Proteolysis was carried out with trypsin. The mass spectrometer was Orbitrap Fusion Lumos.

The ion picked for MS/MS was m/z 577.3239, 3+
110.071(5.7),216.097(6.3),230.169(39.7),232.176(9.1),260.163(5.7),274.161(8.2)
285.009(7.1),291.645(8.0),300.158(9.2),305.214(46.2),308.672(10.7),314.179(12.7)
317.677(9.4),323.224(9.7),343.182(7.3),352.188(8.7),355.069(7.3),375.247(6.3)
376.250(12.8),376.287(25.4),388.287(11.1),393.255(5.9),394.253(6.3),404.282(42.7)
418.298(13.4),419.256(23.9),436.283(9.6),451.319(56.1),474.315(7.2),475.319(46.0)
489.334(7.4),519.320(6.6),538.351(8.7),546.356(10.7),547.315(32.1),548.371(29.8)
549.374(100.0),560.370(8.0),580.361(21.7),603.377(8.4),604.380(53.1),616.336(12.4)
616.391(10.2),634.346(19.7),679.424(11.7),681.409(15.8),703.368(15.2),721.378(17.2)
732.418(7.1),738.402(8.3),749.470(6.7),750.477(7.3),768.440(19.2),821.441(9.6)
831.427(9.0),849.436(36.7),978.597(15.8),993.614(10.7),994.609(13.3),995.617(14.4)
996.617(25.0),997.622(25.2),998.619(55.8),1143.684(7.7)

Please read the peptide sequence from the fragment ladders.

Converting the precursor at m/z 577.3239 (3+) to neutral mass gives 1728.950 Da.

Reading from the C-terminal end, the y series starts at water plus a proton (19.018):
y1 451.319: +432.301 = K(+304.21)
y2 580.361: +129.042 = E
y3 681.409: +101.048 = T
y4 768.440: +87.031 = S
Final y -> MH+: 961.52 = an unassigned stretch

b series, reading in from the N-terminus, initial value a proton (1.007):
b1 419.256: +418.249 = N with the terminal +304.21
b2 547.315: +128.059 = Q
b3 634.346: +87.031 = S
b4 721.378: +87.032 = S
b5 849.436: +128.058 = Q

b 849.436 plus y 768.440 differs from the neutral mass plus two protons by 113.09 = L/I

The matched peptide reads [+304.2071]-NQSSQISTEK[+304.2071] and has a calculated mass of 1728.950 Da. These steps cannot tell L from I.

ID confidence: 0.99
Annotated peaks: 451.319 [y1+], 580.361 [y2+], 681.409 [y3+], 768.440 [y4+], 419.256 [b1+], 547.315 [b2+], 634.346 [b3+], 721.378 [b4+], 849.436 [b5+], 616.336 [b3-H2O+], 703.368 [b4-H2O+], 831.427 [b5-H2O+], 519.320 [a2+], 821.441 [a5+], 305.214 [intact tag]